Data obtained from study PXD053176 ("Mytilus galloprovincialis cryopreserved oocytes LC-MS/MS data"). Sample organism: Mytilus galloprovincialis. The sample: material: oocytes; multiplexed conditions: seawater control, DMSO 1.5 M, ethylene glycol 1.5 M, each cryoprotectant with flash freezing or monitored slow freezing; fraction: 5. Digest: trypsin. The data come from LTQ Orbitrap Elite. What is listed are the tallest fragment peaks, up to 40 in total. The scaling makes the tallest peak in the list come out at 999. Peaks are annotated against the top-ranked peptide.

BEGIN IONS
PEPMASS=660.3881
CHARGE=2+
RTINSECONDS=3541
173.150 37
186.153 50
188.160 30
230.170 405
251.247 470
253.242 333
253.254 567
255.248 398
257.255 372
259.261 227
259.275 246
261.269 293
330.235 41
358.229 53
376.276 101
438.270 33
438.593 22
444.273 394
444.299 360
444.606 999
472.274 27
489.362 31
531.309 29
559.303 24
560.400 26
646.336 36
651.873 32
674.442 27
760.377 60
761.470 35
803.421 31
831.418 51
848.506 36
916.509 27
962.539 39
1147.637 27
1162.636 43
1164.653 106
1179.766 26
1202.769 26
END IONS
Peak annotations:
376.276	y1 +K[+229.1629]
489.362	y2 +L
560.400	y3 +A
674.442	y4 +N
761.470	y5 +S
848.506	y6 +S
962.539	y7 +N
358.229	b1 +[+229.1629]-Q
472.274	b2 +N
559.303	b3 +S
646.336	b4 +S
760.377	b5 +N
831.418	b6 +A
330.235	a1
444.273	a2
531.309	a3
803.421	a6
651.873	p-17^2+
230.170	cleaved tag
Best match: [+229.1629]-QNSSNALK[+229.1629] (confidence 99%)
Modified residues: a TMT 6/10/11-plex tag on the N-terminus and a TMT 6/10/11-plex tag on K8 | Theoretical neutral mass: 1318.7611 Da | Cleavages seen: 7 of 7 | Protein match: S-methyl-5'-thioadenosine phosphorylase (MGAL_10B008149, A0A8B6EJH7) | Residues: 237-244 | Taxon: Mytilus galloprovincialis | Order not shown by the fragments: none